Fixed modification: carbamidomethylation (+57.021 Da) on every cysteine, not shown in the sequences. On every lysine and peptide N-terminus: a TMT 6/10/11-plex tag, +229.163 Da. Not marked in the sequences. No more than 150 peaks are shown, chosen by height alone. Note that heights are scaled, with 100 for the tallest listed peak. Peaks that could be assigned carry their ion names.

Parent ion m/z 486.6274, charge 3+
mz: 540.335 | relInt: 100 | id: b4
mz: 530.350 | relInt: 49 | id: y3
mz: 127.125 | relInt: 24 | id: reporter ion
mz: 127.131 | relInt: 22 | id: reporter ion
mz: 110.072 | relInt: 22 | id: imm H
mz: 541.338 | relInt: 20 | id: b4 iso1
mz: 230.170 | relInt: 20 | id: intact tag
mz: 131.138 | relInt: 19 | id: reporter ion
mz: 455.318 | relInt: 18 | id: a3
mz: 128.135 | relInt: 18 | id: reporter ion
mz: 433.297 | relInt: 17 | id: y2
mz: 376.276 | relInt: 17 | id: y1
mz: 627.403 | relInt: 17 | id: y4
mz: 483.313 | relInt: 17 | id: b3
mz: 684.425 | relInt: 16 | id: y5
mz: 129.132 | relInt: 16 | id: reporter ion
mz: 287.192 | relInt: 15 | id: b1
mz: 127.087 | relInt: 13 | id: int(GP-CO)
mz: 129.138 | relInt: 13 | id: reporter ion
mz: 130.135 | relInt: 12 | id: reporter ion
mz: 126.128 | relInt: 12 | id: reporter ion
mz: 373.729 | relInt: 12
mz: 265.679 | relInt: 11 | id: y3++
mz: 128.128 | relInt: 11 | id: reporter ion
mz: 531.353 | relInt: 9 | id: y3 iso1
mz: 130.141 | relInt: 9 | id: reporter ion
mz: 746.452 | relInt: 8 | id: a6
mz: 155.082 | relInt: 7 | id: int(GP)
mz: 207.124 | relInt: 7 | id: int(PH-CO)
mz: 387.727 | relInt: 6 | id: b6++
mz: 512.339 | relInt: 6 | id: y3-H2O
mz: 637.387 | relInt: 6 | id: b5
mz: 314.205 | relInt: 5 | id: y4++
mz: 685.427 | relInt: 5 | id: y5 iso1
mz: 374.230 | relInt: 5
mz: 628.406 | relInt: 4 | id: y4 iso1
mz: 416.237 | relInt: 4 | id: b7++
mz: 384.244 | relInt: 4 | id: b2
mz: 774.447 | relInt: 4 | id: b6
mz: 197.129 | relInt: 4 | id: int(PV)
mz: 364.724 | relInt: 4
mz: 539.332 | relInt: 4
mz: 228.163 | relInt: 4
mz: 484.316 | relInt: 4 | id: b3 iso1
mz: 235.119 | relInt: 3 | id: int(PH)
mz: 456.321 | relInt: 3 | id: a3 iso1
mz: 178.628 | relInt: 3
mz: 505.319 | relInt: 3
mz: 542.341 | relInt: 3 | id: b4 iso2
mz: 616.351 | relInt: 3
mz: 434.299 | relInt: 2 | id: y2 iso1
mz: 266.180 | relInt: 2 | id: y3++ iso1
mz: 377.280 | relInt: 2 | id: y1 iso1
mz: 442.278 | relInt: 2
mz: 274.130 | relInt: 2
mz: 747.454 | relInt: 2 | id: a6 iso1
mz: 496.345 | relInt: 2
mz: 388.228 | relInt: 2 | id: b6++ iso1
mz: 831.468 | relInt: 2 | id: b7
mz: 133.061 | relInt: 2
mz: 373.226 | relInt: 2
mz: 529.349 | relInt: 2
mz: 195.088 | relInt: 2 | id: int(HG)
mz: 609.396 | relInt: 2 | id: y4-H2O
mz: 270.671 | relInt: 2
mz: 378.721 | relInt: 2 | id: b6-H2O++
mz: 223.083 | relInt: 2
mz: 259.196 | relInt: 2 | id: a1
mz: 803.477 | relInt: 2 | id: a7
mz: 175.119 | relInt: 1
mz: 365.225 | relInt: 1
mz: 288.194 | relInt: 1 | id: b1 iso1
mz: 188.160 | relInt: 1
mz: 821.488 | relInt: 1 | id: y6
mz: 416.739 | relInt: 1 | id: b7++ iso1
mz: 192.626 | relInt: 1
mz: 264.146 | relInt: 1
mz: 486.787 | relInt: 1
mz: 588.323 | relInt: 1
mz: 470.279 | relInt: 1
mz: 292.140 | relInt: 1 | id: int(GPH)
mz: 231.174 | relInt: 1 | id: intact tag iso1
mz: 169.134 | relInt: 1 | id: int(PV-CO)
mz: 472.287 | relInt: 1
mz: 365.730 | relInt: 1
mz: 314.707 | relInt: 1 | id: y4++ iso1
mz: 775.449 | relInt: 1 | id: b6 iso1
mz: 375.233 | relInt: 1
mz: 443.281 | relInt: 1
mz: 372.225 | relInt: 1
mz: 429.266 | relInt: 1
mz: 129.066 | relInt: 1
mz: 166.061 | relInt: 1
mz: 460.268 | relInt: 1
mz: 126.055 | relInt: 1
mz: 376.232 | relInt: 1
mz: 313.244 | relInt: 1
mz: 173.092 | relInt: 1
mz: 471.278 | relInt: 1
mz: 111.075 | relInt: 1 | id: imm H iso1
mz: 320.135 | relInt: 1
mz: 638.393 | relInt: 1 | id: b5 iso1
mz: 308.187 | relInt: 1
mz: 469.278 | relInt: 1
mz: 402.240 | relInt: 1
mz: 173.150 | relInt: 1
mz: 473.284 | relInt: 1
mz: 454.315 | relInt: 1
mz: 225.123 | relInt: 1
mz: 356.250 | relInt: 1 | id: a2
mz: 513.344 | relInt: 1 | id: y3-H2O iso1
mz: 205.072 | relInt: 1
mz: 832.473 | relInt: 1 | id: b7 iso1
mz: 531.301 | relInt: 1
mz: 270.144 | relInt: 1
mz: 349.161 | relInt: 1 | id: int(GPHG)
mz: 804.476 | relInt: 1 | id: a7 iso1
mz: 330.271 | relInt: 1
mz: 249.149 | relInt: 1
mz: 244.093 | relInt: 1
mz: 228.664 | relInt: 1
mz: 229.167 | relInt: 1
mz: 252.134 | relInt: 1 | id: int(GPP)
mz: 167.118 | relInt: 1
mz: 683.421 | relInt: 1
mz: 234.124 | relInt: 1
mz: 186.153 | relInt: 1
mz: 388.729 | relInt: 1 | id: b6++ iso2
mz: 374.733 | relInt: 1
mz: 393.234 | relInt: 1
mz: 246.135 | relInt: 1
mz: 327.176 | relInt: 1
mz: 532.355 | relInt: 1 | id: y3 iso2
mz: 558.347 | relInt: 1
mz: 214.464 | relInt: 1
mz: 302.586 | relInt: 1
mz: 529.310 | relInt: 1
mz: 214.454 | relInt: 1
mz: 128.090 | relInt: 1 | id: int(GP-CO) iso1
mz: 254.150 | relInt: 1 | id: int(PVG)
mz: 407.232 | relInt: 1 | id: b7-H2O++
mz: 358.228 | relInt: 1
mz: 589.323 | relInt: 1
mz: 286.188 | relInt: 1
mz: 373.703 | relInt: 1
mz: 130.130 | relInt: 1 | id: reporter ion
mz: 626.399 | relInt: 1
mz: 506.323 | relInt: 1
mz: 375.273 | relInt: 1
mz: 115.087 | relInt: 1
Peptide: GPVGPHGPPGK 0.99
Elemental formula: C61[13C]8H110N16[15N]2O16
Theoretical neutral mass: 1456.8556 Da
Mass error: +3.2 ppm
Bond coverage: 10 of 10
Protein: Collagen alpha-1(III) chain (Col3a1, P08121)
Residues: 1139-1149
Taxon: Mus musculus
Stretches of unproven order: none

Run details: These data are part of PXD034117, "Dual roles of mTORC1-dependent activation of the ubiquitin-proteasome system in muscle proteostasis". Species sampled: Mus musculus. Experimental condition: material: skeletal muscle. Digestion protease: trypsin. Tandem mass spectra were obtained on Q Exactive HF.